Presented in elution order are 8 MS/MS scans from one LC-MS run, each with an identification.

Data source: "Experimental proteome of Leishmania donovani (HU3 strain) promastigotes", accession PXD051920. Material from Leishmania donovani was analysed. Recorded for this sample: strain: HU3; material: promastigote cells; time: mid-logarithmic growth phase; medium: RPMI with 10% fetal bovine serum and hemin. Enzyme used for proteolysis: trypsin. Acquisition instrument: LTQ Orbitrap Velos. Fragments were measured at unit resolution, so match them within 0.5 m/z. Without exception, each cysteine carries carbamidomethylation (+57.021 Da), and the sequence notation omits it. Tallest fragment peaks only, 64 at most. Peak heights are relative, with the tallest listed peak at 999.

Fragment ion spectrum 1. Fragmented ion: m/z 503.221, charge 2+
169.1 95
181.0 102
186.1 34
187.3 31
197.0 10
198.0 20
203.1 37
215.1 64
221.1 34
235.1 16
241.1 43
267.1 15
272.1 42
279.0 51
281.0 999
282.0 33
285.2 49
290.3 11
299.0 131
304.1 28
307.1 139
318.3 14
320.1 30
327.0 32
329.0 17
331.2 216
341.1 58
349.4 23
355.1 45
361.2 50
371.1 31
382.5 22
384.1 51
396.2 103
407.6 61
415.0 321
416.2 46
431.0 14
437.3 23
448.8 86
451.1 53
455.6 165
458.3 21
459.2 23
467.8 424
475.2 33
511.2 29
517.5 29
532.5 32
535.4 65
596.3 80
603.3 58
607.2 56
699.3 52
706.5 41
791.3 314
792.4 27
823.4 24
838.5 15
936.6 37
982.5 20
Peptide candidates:
- VDPSNADCK	good, 85%
Mods: only the fixed ones
Precursor neutral mass: 1004.427 Da
Assigned peaks:
169.1 95 n/a
181.0 102 n/a
186.1 34 n/a
187.3 31 n/a
197.0 10 n/a
198.0 20 n/a
203.1 37 n/a
215.1 64 b2
221.1 34 n/a
235.1 16 n/a
241.1 43 n/a
267.1 15 n/a
272.1 42 n/a
279.0 51 n/a
281.0 999 n/a
282.0 33 n/a
285.2 49 n/a
290.3 11 n/a
299.0 131 n/a
304.1 28 y5++
307.1 139 y2
318.3 14 n/a
320.1 30 n/a
327.0 32 n/a
329.0 17 n/a
331.2 216 n/a
341.1 58 n/a
349.4 23 n/a
355.1 45 n/a
361.2 50 n/a
371.1 31 n/a
382.5 22 n/a
384.1 51 n/a
396.2 103 y7++
407.6 61 n/a
415.0 321 n/a
416.2 46 n/a
431.0 14 n/a
437.3 23 n/a
448.8 86 n/a
451.1 53 n/a
455.6 165 n/a
458.3 21 n/a
459.2 23 n/a
467.8 424 n/a
475.2 33 y4-H2O
511.2 29 n/a
517.5 29 n/a
532.5 32 n/a
535.4 65 n/a
596.3 80 n/a
603.3 58 n/a
607.2 56 y5
699.3 52 b7
706.5 41 n/a
791.3 314 y7
792.4 27 y7 isotope
823.4 24 n/a
838.5 15 n/a
936.6 37 n/a
982.5 20 n/a

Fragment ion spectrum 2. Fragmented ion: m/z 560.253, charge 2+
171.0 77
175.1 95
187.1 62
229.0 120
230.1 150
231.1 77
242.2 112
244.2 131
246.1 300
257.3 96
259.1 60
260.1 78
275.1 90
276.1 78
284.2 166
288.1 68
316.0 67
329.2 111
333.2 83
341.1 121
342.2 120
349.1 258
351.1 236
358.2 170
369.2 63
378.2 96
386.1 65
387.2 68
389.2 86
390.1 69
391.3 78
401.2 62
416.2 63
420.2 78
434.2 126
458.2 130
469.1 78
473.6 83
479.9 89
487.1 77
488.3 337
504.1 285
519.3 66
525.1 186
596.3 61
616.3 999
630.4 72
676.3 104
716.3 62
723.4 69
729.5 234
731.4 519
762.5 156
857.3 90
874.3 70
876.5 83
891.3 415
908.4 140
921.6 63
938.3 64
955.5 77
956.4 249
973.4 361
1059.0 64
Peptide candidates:
- GGNCDPCLVK	firm, 99%
Mods: only the fixed ones
Precursor neutral mass: 1118.491 Da
Assigned peaks:
171.0 77 n/a
175.1 95 n/a
187.1 62 n/a
229.0 120 b3
230.1 150 n/a
231.1 77 n/a
242.2 112 n/a
244.2 131 n/a
246.1 300 y2
257.3 96 n/a
259.1 60 n/a
260.1 78 n/a
275.1 90 n/a
276.1 78 n/a
284.2 166 n/a
288.1 68 n/a
316.0 67 n/a
329.2 111 n/a
333.2 83 n/a
341.1 121 n/a
342.2 120 n/a
349.1 258 n/a
351.1 236 n/a
358.2 170 n/a
369.2 63 n/a
378.2 96 n/a
386.1 65 n/a
387.2 68 n/a
389.2 86 b4
390.1 69 n/a
391.3 78 n/a
401.2 62 n/a
416.2 63 n/a
420.2 78 n/a
434.2 126 n/a
458.2 130 n/a
469.1 78 n/a
473.6 83 n/a
479.9 89 n/a
487.1 77 b5-NH3
488.3 337 n/a
504.1 285 b5
519.3 66 y4
525.1 186 n/a
596.3 61 n/a
616.3 999 y5
630.4 72 n/a
676.3 104 n/a
716.3 62 n/a
723.4 69 n/a
729.5 234 n/a
731.4 519 y6
762.5 156 n/a
857.3 90 b8-NH3
874.3 70 n/a
876.5 83 n/a
891.3 415 y7
908.4 140 n/a
921.6 63 n/a
938.3 64 n/a
955.5 77 n/a
956.4 249 b9-NH3
973.4 361 b9
1059.0 64 n/a

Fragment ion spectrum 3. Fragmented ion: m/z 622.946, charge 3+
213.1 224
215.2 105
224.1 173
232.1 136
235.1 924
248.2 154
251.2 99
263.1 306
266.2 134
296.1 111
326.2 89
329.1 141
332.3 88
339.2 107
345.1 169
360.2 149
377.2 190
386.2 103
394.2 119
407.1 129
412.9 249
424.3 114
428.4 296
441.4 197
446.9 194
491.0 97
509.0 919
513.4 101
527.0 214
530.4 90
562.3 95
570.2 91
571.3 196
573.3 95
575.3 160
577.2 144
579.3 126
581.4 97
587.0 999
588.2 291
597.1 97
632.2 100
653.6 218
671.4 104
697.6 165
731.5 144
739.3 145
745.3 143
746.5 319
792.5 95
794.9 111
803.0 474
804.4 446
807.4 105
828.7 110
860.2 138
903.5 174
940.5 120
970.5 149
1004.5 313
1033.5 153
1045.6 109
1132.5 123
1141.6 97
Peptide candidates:
- YVNPDHPHDTSYYMK	firm, 99%
Mods: none
Precursor neutral mass: 1865.816 Da
Assigned peaks:
213.1 224 n/a
215.2 105 n/a
224.1 173 n/a
232.1 136 n/a
235.1 924 a2
248.2 154 n/a
251.2 99 n/a
263.1 306 b2
266.2 134 n/a
296.1 111 n/a
326.2 89 n/a
329.1 141 n/a
332.3 88 n/a
339.2 107 n/a
345.1 169 n/a
360.2 149 b3-NH3
377.2 190 b3
386.2 103 n/a
394.2 119 n/a
407.1 129 n/a
412.9 249 n/a
424.3 114 n/a
428.4 296 n/a
441.4 197 y3
446.9 194 n/a
491.0 97 n/a
509.0 919 n/a
513.4 101 n/a
527.0 214 n/a
530.4 90 n/a
562.3 95 n/a
570.2 91 n/a
571.3 196 y9++ or b5-H2O
573.3 95 n/a
575.3 160 n/a
577.2 144 n/a
579.3 126 n/a
581.4 97 n/a
587.0 999 n/a
588.2 291 n/a
597.1 97 n/a
632.2 100 b11++
653.6 218 n/a
671.4 104 n/a
697.6 165 y11++
731.5 144 n/a
739.3 145 n/a
745.3 143 n/a
746.5 319 n/a
792.5 95 y6
794.9 111 n/a
803.0 474 y13++
804.4 446 n/a
807.4 105 n/a
828.7 110 n/a
860.2 138 n/a
903.5 174 n/a
940.5 120 n/a
970.5 149 n/a
1004.5 313 n/a
1033.5 153 n/a
1045.6 109 n/a
1132.5 123 n/a
1141.6 97 y9

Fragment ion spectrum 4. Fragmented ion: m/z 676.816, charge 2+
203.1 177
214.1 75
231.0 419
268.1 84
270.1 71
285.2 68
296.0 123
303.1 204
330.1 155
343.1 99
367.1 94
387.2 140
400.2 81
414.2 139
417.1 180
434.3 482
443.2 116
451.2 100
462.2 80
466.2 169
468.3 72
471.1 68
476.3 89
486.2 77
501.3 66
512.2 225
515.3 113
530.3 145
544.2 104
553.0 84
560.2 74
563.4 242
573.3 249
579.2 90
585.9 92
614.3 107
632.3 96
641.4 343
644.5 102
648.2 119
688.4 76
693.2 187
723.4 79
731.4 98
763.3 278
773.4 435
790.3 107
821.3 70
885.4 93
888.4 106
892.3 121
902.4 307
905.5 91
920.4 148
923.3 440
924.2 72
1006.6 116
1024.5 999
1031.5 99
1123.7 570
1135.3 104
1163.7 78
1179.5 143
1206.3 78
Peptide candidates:
- YSAEELPQGCAK	good, 90%
Mods: only the fixed ones
Precursor neutral mass: 1351.617 Da
Assigned peaks:
203.1 177 n/a
214.1 75 n/a
231.0 419 n/a
268.1 84 n/a
270.1 71 n/a
285.2 68 n/a
296.0 123 n/a
303.1 204 n/a
330.1 155 n/a
343.1 99 n/a
367.1 94 n/a
387.2 140 y7++
400.2 81 n/a
414.2 139 n/a
417.1 180 y4-H2O
434.3 482 n/a
443.2 116 n/a
451.2 100 b4
462.2 80 n/a
466.2 169 n/a
468.3 72 n/a
471.1 68 n/a
476.3 89 n/a
486.2 77 n/a
501.3 66 n/a
512.2 225 n/a
515.3 113 n/a
530.3 145 n/a
544.2 104 n/a
553.0 84 n/a
560.2 74 n/a
563.4 242 y5
573.3 249 n/a
579.2 90 n/a
585.9 92 n/a
614.3 107 n/a
632.3 96 n/a
641.4 343 n/a
644.5 102 n/a
648.2 119 n/a
688.4 76 n/a
693.2 187 b6
723.4 79 n/a
731.4 98 n/a
763.3 278 n/a
773.4 435 y7
790.3 107 b7
821.3 70 n/a
885.4 93 y8-NH3
888.4 106 n/a
892.3 121 n/a
902.4 307 y8
905.5 91 n/a
920.4 148 n/a
923.3 440 n/a
924.2 72 n/a
1006.6 116 n/a
1024.5 999 n/a
1031.5 99 y9
1123.7 570 n/a
1135.3 104 b10
1163.7 78 n/a
1179.5 143 n/a
1206.3 78 b11

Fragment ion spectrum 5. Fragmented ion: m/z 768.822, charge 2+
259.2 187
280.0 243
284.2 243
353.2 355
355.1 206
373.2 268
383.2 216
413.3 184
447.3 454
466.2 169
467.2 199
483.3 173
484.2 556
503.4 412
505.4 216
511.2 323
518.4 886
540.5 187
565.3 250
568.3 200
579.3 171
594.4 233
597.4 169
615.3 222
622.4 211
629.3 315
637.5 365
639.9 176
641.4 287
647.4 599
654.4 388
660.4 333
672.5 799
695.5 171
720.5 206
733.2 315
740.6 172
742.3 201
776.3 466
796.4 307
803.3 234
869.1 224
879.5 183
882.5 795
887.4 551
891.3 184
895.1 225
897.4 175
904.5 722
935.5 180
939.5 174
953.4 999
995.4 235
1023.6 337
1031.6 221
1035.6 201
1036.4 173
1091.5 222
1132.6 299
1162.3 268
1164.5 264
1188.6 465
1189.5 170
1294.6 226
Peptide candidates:
- ENEEMQEEAWNK	firm, 99%
Mods: none
Precursor neutral mass: 1535.629 Da
Assigned peaks:
259.2 187 n/a
280.0 243 n/a
284.2 243 n/a
353.2 355 n/a
355.1 206 b3-H2O
373.2 268 b3
383.2 216 n/a
413.3 184 n/a
447.3 454 y3
466.2 169 n/a
467.2 199 n/a
483.3 173 n/a
484.2 556 b4-H2O
503.4 412 n/a
505.4 216 n/a
511.2 323 n/a
518.4 886 y4
540.5 187 n/a
565.3 250 n/a
568.3 200 n/a
579.3 171 n/a
594.4 233 n/a
597.4 169 n/a
615.3 222 b5-H2O
622.4 211 n/a
629.3 315 n/a
637.5 365 n/a
639.9 176 n/a
641.4 287 n/a
647.4 599 y5
654.4 388 n/a
660.4 333 n/a
672.5 799 n/a
695.5 171 n/a
720.5 206 n/a
733.2 315 n/a
740.6 172 n/a
742.3 201 n/a
776.3 466 y6
796.4 307 n/a
803.3 234 n/a
869.1 224 n/a
879.5 183 n/a
882.5 795 n/a
887.4 551 n/a
891.3 184 n/a
895.1 225 n/a
897.4 175 n/a
904.5 722 y7
935.5 180 n/a
939.5 174 n/a
953.4 999 n/a
995.4 235 n/a
1023.6 337 n/a
1031.6 221 n/a
1035.6 201 y8
1036.4 173 n/a
1091.5 222 n/a
1132.6 299 n/a
1162.3 268 n/a
1164.5 264 y9
1188.6 465 n/a
1189.5 170 n/a
1294.6 226 n/a

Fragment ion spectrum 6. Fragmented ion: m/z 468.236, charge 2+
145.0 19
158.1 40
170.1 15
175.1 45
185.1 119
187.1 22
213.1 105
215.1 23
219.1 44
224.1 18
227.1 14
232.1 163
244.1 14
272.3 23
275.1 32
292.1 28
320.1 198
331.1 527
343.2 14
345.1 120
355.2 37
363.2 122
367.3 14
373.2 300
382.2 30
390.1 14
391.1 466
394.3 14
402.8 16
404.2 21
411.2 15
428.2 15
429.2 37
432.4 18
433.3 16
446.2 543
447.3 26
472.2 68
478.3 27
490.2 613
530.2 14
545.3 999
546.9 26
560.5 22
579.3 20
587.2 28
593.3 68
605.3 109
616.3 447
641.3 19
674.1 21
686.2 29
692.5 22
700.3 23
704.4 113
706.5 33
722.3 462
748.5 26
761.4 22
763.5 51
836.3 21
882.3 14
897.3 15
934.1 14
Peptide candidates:
- GDFAVDVGR	firm, 99%
Mods: none
Precursor neutral mass: 934.457 Da
Assigned peaks:
145.0 19 n/a
158.1 40 y1-NH3
170.1 15 n/a
175.1 45 y1
185.1 119 n/a
187.1 22 n/a
213.1 105 n/a
215.1 23 y2-NH3
219.1 44 n/a
224.1 18 n/a
227.1 14 n/a
232.1 163 y2
244.1 14 n/a
272.3 23 n/a
275.1 32 n/a
292.1 28 a3
320.1 198 b3
331.1 527 y3
343.2 14 n/a
345.1 120 n/a
355.2 37 n/a
363.2 122 a4
367.3 14 n/a
373.2 300 b4-H2O
382.2 30 y7++
390.1 14 n/a
391.1 466 b4
394.3 14 n/a
402.8 16 n/a
404.2 21 n/a
411.2 15 n/a
428.2 15 n/a
429.2 37 y4-NH3
432.4 18 n/a
433.3 16 n/a
446.2 543 y4
447.3 26 y4 isotope
472.2 68 b5-H2O
478.3 27 n/a
490.2 613 b5
530.2 14 n/a
545.3 999 y5
546.9 26 n/a
560.5 22 n/a
579.3 20 n/a
587.2 28 b6-H2O
593.3 68 n/a
605.3 109 b6
616.3 447 y6
641.3 19 n/a
674.1 21 n/a
686.2 29 b7-H2O
692.5 22 n/a
700.3 23 n/a
704.4 113 b7
706.5 33 n/a
722.3 462 n/a
748.5 26 n/a
761.4 22 b8
763.5 51 y7
836.3 21 n/a
882.3 14 n/a
897.3 15 n/a
934.1 14 n/a

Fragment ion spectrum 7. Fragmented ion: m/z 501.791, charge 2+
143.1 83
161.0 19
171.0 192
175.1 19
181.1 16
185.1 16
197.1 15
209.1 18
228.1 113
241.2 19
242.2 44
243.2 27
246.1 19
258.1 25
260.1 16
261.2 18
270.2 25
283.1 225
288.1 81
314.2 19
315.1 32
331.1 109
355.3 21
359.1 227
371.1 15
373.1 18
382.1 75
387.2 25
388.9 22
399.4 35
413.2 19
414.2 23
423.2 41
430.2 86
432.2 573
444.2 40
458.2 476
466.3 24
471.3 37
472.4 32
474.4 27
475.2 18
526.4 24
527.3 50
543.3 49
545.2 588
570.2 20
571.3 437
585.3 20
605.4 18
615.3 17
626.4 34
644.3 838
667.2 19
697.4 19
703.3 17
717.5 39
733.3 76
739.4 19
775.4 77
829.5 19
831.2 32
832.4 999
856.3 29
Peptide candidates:
- AVGMVIPSTK	firm, 99%
Mods: none
Precursor neutral mass: 1001.567 Da
Assigned peaks:
143.1 83 a2
161.0 19 n/a
171.0 192 b2
175.1 19 n/a
181.1 16 n/a
185.1 16 n/a
197.1 15 n/a
209.1 18 n/a
228.1 113 b3
241.2 19 n/a
242.2 44 n/a
243.2 27 n/a
246.1 19 n/a
258.1 25 n/a
260.1 16 n/a
261.2 18 n/a
270.2 25 n/a
283.1 225 n/a
288.1 81 n/a
314.2 19 n/a
315.1 32 n/a
331.1 109 a4
355.3 21 n/a
359.1 227 b4
371.1 15 n/a
373.1 18 n/a
382.1 75 n/a
387.2 25 n/a
388.9 22 n/a
399.4 35 n/a
413.2 19 n/a
414.2 23 y4-H2O
423.2 41 n/a
430.2 86 a5
432.2 573 y4
444.2 40 n/a
458.2 476 b5
466.3 24 y9++
471.3 37 n/a
472.4 32 n/a
474.4 27 n/a
475.2 18 n/a
526.4 24 n/a
527.3 50 y5-H2O
543.3 49 a6
545.2 588 y5
570.2 20 n/a
571.3 437 b6
585.3 20 n/a
605.4 18 n/a
615.3 17 n/a
626.4 34 n/a
644.3 838 y6
667.2 19 n/a
697.4 19 n/a
703.3 17 n/a
717.5 39 n/a
733.3 76 n/a
739.4 19 n/a
775.4 77 y7
829.5 19 n/a
831.2 32 n/a
832.4 999 y8
856.3 29 b9

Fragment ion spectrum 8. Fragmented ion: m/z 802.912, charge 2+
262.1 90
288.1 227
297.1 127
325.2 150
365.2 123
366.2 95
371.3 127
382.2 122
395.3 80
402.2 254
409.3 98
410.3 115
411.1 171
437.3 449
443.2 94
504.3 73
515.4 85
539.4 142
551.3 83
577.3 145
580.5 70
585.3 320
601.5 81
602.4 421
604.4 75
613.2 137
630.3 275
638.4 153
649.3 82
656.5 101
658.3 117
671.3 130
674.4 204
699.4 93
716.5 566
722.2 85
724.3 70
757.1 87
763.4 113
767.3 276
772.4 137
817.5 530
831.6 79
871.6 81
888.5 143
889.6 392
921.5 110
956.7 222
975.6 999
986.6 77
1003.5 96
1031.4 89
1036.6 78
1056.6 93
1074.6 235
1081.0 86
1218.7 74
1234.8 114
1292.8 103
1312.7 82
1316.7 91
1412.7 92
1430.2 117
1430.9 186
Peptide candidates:
- AGIECVSATNSINIR	firm, 99%
Mods: only the fixed ones
Precursor neutral mass: 1603.809 Da
Assigned peaks:
262.1 90 n/a
288.1 227 n/a
297.1 127 n/a
325.2 150 n/a
365.2 123 n/a
366.2 95 n/a
371.3 127 b4
382.2 122 n/a
395.3 80 n/a
402.2 254 y3
409.3 98 y7++
410.3 115 n/a
411.1 171 n/a
437.3 449 n/a
443.2 94 n/a
504.3 73 n/a
515.4 85 y4
539.4 142 n/a
551.3 83 n/a
577.3 145 n/a
580.5 70 n/a
585.3 320 y5-NH3
601.5 81 n/a
602.4 421 y5
604.4 75 n/a
613.2 137 n/a
630.3 275 b6
638.4 153 n/a
649.3 82 n/a
656.5 101 n/a
658.3 117 n/a
671.3 130 n/a
674.4 204 n/a
699.4 93 y6-NH3
716.5 566 y6
722.2 85 n/a
724.3 70 n/a
757.1 87 n/a
763.4 113 n/a
767.3 276 n/a
772.4 137 n/a
817.5 530 y7
831.6 79 n/a
871.6 81 n/a
888.5 143 y8
889.6 392 b9
921.5 110 n/a
956.7 222 n/a
975.6 999 y9
986.6 77 b10-NH3
1003.5 96 b10
1031.4 89 n/a
1036.6 78 n/a
1056.6 93 n/a
1074.6 235 y10
1081.0 86 n/a
1218.7 74 n/a
1234.8 114 n/a
1292.8 103 n/a
1312.7 82 n/a
1316.7 91 n/a
1412.7 92 b14-H2O
1430.2 117 n/a
1430.9 186 n/a